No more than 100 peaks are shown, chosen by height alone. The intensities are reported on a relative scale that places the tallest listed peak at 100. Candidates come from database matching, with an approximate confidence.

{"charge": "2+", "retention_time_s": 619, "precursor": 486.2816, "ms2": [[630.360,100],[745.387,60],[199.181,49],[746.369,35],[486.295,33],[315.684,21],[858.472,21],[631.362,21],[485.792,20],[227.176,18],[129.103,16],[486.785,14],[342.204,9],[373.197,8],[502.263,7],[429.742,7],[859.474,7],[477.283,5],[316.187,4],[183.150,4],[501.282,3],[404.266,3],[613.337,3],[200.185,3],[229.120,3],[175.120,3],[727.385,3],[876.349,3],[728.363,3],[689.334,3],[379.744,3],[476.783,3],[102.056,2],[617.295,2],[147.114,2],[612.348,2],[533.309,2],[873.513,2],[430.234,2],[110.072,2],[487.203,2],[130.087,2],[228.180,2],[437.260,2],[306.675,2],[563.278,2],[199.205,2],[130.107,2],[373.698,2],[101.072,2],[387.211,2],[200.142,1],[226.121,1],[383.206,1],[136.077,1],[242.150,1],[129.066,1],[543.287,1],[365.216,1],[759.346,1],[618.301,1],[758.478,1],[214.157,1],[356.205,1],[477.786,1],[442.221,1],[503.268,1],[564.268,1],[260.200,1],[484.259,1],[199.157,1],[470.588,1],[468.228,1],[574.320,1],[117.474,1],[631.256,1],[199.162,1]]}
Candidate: ILDPERTK - near certain, 99%
PTMs: none
Monoisotopic mass: 970.5447 Da
Error: +4.0 ppm
Backbone bonds with an ion: 6 of 7
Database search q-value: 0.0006
From protein: Tyrosine--tRNA ligase (tyrS, A0A1M6F513)
Position in protein: 115-122
Observed mass: 970.549 Da
Order taken from the database: R6-T7
Fragment ions: 102.06: imm. E, 129.10: y1-H2O, 130.09: y1-NH3, 130.11: y1-H2O isotope, 147.11: y1, 199.18: a2, 200.19: a2 isotope, 227.18: b2, 228.18: b2 isotope, 229.12: int LD, 306.68: y5-H2O²⁺, 315.68: y5²⁺, 316.19: y5²⁺ isotope, 342.20: b3, 373.20: y6²⁺, 373.70: y6²⁺ isotope, 383.21: int PER, 404.27: y3, 429.74: y7²⁺, 533.31: y4, 612.35: y5-H2O, 613.34: y5-NH3, 630.36: y5, 631.36: y5 isotope, 728.36: y6-NH3, 745.39: y6, 858.47: y7, 859.47: y7 isotope

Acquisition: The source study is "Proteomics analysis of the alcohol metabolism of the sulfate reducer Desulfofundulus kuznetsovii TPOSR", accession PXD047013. The sample material stems from Desulfofundulus sp. TPOSR. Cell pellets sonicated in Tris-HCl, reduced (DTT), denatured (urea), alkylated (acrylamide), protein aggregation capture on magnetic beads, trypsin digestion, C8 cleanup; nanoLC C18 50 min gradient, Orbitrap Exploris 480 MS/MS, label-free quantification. Conditions of this sample: strain: TPOSR (DSM 110707); genome: GCF_011393055.1; material: cells; treatment: lactate (20 mM) as electron donor; time: mid-exponential phase. Digestion protease: trypsin. The peptide ions were fragmented by HCD; the mass spectrometer was Orbitrap Exploris 480.